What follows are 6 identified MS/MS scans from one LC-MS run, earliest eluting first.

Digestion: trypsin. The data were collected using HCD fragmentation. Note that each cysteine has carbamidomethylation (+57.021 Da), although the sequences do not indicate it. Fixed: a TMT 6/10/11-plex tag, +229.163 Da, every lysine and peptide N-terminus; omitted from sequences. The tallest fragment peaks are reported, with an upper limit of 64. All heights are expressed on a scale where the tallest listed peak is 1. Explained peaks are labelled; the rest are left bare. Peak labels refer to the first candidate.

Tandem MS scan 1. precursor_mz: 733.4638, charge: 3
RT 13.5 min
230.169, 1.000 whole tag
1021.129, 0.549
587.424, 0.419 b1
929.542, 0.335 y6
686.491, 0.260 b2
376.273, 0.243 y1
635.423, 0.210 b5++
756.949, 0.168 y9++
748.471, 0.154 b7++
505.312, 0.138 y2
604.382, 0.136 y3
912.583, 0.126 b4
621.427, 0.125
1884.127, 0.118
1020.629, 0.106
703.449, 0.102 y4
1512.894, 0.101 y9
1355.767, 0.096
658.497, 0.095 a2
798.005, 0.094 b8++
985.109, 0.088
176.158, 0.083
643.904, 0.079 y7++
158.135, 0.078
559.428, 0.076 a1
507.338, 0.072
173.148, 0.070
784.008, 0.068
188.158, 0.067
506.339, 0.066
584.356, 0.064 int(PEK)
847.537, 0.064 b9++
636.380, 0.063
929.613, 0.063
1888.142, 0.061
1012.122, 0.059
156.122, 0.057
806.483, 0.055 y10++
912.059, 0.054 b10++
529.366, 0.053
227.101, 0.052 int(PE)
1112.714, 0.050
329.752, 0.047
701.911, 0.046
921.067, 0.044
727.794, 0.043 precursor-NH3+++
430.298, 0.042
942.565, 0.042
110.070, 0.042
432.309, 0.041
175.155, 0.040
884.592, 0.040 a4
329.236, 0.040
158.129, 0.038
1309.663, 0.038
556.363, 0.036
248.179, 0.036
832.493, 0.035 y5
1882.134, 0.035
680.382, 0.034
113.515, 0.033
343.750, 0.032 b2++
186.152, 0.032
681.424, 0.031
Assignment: KVPEKPEVVEK
Reliability: 99%
Next best: -

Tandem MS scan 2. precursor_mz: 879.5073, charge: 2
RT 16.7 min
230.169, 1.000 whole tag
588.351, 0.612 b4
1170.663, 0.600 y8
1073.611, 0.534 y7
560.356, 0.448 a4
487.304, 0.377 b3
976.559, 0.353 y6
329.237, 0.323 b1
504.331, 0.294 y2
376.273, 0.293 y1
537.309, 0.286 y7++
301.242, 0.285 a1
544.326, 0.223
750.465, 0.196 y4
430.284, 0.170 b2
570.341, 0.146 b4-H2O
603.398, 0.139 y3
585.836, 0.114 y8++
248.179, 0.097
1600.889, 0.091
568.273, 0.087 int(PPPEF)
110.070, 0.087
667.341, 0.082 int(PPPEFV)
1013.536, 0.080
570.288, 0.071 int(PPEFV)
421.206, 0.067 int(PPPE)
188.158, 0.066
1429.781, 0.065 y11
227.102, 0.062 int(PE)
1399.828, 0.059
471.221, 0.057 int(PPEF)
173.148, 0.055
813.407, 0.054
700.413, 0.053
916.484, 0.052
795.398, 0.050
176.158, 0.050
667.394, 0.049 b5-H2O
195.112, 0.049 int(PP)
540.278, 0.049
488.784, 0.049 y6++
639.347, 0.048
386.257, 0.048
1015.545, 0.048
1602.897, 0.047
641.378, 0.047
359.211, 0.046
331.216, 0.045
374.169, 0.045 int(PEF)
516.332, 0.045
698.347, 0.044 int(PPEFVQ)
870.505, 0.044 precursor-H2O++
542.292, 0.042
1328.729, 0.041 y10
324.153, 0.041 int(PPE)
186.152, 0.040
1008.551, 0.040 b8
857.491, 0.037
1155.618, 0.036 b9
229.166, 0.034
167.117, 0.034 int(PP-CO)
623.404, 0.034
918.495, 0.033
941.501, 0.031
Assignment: VTGTPPPEFVQK
Reliability: 99%
Next best: -

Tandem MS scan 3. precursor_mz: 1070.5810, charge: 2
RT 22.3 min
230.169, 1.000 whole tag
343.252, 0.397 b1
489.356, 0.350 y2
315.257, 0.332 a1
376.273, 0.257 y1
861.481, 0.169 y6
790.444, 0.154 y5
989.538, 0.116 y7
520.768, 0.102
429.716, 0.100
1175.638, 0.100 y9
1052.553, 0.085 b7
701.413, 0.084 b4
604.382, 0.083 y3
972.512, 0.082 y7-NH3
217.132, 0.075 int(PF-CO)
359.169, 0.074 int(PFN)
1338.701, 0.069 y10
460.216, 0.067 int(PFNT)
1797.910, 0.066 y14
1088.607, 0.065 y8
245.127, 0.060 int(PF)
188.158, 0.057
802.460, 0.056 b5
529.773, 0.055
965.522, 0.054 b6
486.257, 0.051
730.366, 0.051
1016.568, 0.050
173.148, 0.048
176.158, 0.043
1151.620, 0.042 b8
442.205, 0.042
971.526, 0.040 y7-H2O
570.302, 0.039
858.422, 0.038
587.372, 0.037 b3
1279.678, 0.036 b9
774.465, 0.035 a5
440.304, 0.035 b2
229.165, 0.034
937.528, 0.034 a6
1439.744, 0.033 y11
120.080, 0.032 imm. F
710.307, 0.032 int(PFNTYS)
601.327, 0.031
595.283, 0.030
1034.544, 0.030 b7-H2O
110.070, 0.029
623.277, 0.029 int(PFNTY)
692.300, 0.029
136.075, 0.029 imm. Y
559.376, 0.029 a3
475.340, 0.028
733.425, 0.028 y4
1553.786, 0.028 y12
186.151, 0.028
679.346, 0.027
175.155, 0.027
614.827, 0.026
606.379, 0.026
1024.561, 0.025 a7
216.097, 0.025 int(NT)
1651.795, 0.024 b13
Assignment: LPFNTYSVQAGEDLK
Reliability: 99%
Next best: -

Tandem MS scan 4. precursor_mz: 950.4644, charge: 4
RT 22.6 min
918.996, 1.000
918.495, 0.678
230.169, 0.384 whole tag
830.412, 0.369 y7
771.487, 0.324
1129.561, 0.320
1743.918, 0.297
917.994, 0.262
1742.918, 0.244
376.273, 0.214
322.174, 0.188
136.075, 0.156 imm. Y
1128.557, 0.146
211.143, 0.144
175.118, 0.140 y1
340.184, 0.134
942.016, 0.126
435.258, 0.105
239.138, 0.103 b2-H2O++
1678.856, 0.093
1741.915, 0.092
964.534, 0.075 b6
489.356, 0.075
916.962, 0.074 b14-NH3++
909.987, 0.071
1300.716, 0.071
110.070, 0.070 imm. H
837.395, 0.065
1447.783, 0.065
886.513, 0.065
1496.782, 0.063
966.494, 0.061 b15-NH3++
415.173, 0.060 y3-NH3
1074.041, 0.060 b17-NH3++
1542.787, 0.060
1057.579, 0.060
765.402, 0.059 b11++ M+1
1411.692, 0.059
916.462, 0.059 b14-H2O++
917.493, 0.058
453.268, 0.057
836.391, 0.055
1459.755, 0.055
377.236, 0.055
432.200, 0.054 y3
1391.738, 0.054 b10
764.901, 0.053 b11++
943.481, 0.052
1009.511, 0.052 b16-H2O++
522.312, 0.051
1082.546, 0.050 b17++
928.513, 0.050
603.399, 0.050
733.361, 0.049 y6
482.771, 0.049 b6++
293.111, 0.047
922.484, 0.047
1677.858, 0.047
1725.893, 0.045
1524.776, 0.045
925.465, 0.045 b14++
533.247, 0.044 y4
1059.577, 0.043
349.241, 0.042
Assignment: HQQLLDLAQDHFSSVSQVYEEDAVPSITPCR
Reliability: 90%
Next best: -

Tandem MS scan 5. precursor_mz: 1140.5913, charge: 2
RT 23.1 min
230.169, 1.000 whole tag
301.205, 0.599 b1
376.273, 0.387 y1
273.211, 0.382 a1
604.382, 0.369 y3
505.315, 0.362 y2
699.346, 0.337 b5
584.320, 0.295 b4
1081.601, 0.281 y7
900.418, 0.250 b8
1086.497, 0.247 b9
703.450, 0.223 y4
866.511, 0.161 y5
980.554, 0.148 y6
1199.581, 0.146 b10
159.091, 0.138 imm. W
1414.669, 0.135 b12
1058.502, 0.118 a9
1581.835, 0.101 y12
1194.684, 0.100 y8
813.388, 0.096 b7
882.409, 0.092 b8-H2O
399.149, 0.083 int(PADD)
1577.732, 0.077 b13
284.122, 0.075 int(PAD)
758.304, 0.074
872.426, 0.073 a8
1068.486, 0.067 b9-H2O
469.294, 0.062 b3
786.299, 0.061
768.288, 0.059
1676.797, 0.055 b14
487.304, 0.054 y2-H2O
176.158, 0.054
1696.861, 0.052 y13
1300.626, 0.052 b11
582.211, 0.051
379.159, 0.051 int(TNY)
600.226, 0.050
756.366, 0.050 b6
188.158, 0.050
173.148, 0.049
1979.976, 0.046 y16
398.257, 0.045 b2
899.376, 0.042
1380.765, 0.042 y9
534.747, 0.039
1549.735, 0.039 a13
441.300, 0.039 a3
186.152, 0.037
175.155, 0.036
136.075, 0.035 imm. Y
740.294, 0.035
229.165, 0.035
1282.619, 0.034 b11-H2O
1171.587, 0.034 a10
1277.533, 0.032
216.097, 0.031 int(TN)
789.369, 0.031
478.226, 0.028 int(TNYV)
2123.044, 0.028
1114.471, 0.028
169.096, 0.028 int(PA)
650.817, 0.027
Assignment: APADDGGSWITNYVVEK
Reliability: 99%
Next best: -

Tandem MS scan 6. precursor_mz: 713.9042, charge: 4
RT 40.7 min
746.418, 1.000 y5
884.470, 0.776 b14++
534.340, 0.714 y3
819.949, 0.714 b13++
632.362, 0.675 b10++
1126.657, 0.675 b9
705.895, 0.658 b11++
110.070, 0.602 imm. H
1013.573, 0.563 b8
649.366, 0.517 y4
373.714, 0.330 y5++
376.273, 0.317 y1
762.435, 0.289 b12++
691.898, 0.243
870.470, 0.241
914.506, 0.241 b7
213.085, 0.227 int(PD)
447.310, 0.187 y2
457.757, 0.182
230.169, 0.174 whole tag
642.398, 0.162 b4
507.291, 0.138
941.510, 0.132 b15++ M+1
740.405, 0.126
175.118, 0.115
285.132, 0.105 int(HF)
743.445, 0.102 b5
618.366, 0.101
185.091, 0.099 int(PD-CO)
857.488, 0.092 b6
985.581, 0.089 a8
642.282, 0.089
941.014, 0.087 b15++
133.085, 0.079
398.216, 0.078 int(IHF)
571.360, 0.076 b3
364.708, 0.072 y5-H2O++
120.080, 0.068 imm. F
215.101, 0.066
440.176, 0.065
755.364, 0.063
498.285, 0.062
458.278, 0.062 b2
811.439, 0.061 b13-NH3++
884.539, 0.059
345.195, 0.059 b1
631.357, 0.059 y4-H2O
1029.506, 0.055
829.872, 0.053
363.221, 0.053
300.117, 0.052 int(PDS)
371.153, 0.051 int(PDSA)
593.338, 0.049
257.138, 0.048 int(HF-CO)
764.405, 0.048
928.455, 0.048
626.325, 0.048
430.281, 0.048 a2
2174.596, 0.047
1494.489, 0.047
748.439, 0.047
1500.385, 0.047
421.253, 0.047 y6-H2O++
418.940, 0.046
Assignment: DILATNGVIHFIDELLIPDSAK
Reliability: 99%
Next best: -